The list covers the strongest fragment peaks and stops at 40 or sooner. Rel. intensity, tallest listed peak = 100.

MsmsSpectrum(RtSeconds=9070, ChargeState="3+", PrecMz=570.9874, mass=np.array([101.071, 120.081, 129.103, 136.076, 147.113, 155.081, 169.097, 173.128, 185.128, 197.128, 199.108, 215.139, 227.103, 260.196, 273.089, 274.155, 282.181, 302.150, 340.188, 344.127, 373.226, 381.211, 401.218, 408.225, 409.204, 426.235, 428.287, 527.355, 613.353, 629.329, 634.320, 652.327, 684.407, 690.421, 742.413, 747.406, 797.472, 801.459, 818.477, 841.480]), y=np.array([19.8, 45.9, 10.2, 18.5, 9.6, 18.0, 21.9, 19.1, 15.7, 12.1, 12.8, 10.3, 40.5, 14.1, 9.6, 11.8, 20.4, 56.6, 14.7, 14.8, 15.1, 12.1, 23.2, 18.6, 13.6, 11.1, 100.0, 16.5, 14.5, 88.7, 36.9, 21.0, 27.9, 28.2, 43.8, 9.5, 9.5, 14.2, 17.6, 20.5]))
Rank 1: QPSLPELQQYVPALK (almost certain, 99%)
Formula: C79H127N19O23
Monoisotopic mass: 1709.9352 Da
Matched intensity: 40%
Backbone bonds with an ion: 8 of 14
Protein: Prorelaxin H1 (RLN1, P04808)
Location: 106-120
Protein's organism: Homo sapiens
Order not fixed by the main ion series: Q1-L4, P5-E6, L7-Q8, P12-A13
Assignments:
a(1) 101.07
y(1)-H2O 129.10
imm Y 136.08
y(1) 147.11
y(2) 260.20
PAL internal 282.18
LPE internal 340.19
b(4)-H2O 408.23
b(4)-NH3 409.20
b(4) 426.24
y(4) 428.29
y(5) 527.36
b(6)-H2O 634.32
b(6) 652.33
y(6) 690.42
b(7)-H2O 747.41
y(7) 818.48

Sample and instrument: Taxon: Homo sapiens. Conditions of this sample: material: prostate tissue, FFPE radical prostatectomy; extract: whole cell protein extract, FASP digest; method: super-SILAC spike-in, SAX fractionation, Q Exactive. Peptides were produced with trypsin as the protease. Fragmentation mode: HCD.